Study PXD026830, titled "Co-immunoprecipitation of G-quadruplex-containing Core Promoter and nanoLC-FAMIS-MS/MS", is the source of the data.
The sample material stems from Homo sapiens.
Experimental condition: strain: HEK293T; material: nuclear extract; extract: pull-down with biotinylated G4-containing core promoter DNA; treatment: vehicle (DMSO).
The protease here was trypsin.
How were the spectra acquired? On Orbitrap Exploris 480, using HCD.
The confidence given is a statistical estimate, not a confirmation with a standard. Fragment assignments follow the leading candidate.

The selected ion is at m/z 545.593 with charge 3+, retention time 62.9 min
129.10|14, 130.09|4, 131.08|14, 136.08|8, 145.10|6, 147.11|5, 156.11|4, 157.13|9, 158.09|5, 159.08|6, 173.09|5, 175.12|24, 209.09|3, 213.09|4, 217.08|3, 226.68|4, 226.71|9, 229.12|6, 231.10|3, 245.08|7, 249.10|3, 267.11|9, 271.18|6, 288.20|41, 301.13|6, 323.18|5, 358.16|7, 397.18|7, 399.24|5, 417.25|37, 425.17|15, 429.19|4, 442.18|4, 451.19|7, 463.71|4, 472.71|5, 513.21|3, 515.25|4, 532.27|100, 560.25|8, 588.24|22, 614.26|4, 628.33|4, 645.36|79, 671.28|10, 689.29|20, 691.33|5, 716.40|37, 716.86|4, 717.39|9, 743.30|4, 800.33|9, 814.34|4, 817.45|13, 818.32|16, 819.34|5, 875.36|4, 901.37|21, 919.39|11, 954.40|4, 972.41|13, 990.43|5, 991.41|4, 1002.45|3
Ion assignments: 131.08 -> a2; 136.08 -> Imm-Y; 145.10 -> internal-TA-28; 158.09 -> y1-17; 159.08 -> b2; 173.09 -> internal-TA; 175.12 -> y1; 213.09 -> internal-TE-18; 217.08 -> internal-DE-28; 229.12 -> internal-LD; 231.10 -> internal-TE; 245.08 -> internal-DE; 249.10 -> internal-EH-18; 267.11 -> internal-EH; 271.18 -> y2-17; 288.20 -> y2; 301.13 -> internal-HY; 323.18 -> y5^2; 358.16 -> internal-LDE; 399.24 -> y3-18; 417.25 -> y3; 451.19 -> b8-18^2; 515.25 -> y4-17; 532.27 -> y4; 560.25 -> a5; 588.24 -> b5; 628.33 -> y5-17; 645.36 -> y5; 671.28 -> b6-18; 689.29 -> b6; 716.40 -> y6; 800.33 -> b7-18; 817.45 -> y7; 901.37 -> b8-18; 919.39 -> b8; 972.41 -> b9-18
Sequences that fit:
- SAEHYTETALDEIR, probability 99%
Modified residues: none
Formula: C69H107N19O27
Share of listed intensity explained: 78%
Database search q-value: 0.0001
Source protein: SRSF protein kinase 1 (SRPK1, Q96SB4)
Location: 113-126
Precursor neutral mass: 1633.757 Da
Order taken from the database: S1-A2, E3-Y5